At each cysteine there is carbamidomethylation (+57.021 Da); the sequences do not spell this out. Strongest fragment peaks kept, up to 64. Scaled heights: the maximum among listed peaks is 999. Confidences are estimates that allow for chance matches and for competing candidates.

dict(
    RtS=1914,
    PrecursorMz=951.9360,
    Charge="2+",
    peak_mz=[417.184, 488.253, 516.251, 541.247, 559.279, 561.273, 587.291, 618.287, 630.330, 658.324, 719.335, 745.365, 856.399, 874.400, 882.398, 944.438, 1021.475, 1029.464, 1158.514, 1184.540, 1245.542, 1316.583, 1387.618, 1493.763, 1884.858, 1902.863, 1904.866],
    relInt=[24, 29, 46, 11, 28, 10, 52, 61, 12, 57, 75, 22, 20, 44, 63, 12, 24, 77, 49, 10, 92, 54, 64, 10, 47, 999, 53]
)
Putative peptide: LGMDVAASEFYTGAEDAR
Confidence: 0.99
Alternatives: none in contention
Mods: none | Precursor error: +5.7 ppm | Cleavages seen: 10 of 17 | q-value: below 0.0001 | Observed mass: 1901.857 Da
Fragment annotation: {"b(4)": 417.184, "a(5)": 488.253, "b(5)": 516.251, "y(5)": 561.273, "b(6)": 587.291, "y(6)": 618.287, "a(7)": 630.330, "b(7)": 658.324, "y(7)": 719.335, "b(8)": 745.365, "b(9)-H2O": 856.399, "b(9)": 874.400, "y(8)": 882.398, "b(10)": 1021.475, "y(9)": 1029.464, "y(10)": 1158.514, "b(11)": 1184.540, "y(11)": 1245.542, "y(12)": 1316.583, "y(13)": 1387.618, "prec": 1902.863}

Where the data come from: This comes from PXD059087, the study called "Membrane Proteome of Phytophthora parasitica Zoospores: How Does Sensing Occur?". The sample originates from Phytophthora nicotianae. Sample details: material: zoospore flagella membrane fraction; time: zoospore stage; medium: V8 liquid medium, then 2% water agar for 7 days, zoospores released in water; extract: membrane-enriched (Mem-PER), SDS-PAGE gel band in-gel tryptic digest. Digestion was done with trypsin. Data acquired on timsTOF Pro.